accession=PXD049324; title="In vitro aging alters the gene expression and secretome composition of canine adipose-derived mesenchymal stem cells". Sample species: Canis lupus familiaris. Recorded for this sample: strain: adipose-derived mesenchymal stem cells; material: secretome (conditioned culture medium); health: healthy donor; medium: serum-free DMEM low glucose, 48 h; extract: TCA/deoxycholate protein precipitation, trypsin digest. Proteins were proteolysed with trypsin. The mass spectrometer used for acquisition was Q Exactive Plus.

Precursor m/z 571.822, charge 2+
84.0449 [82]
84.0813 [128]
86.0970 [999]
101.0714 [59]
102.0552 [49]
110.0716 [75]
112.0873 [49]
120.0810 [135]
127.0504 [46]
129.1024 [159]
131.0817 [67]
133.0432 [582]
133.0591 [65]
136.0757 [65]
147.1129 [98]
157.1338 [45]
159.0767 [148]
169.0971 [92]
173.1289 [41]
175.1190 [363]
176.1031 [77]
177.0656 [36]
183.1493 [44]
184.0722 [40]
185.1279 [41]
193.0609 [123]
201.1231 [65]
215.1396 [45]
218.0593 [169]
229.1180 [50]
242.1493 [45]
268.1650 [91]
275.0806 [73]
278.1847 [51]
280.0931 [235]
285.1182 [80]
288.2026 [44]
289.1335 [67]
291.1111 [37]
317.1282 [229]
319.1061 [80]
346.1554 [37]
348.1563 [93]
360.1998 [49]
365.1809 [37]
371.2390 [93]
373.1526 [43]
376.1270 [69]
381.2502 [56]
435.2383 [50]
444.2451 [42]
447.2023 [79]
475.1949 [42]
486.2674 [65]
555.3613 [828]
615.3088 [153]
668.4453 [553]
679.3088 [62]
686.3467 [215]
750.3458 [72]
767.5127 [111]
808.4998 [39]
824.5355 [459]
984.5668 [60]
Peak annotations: 86.0970 is L/I immonium, 555.3613 is y5, 133.0432 is C(cam) immonium, 668.4453 is y6, 824.5355 is y8, 175.1190 is y1, 317.1282 is int C[Carbamidomethyl]GV, 218.0593 is int GC[Carbamidomethyl], 159.0767 is b2, 767.5127 is y7, 169.0971 is int PA, 268.1650 is int PAV, 319.1061 is b3, 447.2023 is a5, 275.0806 is int GC[Carbamidomethyl]G, 376.1270 is b4, 131.0817 is a2, 984.5668 is y9, 381.2502 is int VLPA, 278.1847 is y5 2+, 112.0873 is R-NH3 immonium, 288.2026 is y2, 475.1949 is b5, 291.1111 is a3
Sequence: TGC[Carbamidomethyl]GVLPAVLR (99%)
Chemical formula: C49H87N15O14S
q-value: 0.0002
Observed mass: 1141.629 Da
Order taken from the database: T1-G2, P7-V9